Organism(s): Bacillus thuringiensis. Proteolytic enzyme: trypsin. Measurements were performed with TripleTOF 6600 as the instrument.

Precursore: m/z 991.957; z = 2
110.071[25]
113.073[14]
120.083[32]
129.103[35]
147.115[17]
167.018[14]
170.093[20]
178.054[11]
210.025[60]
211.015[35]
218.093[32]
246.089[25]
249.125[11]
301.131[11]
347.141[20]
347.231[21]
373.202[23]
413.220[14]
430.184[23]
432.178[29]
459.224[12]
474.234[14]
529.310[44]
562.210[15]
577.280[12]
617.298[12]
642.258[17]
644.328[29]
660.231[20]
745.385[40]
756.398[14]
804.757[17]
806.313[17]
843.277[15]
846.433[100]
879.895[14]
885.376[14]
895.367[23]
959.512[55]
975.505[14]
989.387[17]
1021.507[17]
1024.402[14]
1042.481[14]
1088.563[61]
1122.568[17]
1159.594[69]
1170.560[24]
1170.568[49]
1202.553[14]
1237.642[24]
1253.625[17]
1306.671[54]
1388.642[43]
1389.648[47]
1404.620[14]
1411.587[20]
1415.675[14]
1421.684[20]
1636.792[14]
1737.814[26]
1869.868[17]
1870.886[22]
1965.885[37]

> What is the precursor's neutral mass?
Evaluating 2 × (m/z − 1.00728) gives 1981.899 Da.

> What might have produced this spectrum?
{"NMTTNDFAEITTDRPEK": "confident"}

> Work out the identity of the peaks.
  846.43 y7
  1159.59 y10
  1088.56 y9
  959.51 y8
  1306.67 y11
  529.31 y4
  745.39 y6
  129.10 y1-18
  218.09 a2
  120.08 Imm-F
  644.33 y5
  1737.81 y15
  246.09 b2
  373.20 y3
  895.37 b8
  660.23 b6-17
  1421.68 y12
  347.14 b3
  147.12 y1
  806.31 b7-18
  1024.40 b9
  474.23 internal-TTDR
  1636.79 y14

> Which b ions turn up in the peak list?
b2, b3, b8 and b9.

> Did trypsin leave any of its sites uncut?
None.